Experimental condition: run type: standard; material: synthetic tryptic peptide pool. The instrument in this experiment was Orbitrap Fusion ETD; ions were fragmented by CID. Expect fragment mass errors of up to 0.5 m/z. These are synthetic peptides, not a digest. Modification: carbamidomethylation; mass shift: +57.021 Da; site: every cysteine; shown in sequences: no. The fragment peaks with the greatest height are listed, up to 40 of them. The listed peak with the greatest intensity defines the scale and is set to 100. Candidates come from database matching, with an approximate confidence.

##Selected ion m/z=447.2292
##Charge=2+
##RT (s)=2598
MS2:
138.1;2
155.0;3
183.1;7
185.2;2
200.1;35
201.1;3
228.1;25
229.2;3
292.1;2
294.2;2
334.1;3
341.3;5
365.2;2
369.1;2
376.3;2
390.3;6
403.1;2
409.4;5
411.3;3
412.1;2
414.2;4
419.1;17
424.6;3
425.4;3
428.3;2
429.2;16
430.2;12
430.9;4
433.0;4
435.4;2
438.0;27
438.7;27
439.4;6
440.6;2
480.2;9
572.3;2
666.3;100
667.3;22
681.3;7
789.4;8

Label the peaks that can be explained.
y2 +FK (294.2); y3 +A (365.2); y4 +D (480.2); y5 +W (666.3); y6^2+ +L (390.3); b2 +NL (228.1); b3 +W (414.2); a2 (200.1); a5 (572.3); precursor-H2O^2+ (438.0); y5 isotope (667.3)

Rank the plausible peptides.
NLWDAFK (very strong, 99%)

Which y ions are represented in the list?
y2, y3, y4, y5 and y6.